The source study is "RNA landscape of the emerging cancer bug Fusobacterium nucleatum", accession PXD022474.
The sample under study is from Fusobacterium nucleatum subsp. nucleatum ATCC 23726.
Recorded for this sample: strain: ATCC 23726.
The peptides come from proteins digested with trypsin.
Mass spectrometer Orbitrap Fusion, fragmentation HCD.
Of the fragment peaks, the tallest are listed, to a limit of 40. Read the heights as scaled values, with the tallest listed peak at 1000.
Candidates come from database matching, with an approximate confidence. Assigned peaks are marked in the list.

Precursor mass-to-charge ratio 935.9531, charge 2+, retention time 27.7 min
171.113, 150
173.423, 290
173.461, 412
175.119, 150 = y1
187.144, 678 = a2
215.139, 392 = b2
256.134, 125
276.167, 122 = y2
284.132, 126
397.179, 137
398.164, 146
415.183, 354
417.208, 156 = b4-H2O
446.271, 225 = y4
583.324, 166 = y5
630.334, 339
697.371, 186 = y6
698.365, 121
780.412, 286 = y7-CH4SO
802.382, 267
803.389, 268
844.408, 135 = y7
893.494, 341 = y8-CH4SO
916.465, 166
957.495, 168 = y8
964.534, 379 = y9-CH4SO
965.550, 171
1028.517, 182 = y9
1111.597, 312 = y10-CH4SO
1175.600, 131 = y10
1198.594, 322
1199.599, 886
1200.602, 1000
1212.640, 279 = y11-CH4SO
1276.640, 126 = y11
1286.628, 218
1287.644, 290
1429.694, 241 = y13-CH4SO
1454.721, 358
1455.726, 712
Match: TLYGC[Carbamidomethyl]TFALM[Oxidation]NHGLTR (confidence 99%)
Intensity explained: 40%
Bonds covered: 11 of 15
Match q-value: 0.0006
From protein: L-methionine gamma-lyase (FN1419, Q8RDT4)
Residues: 109-124
Taxon: Fusobacterium nucleatum
Observed mass: 1869.892 Da
Residues whose order the peaks leave open: T1-L2, Y3-C5, G13-L14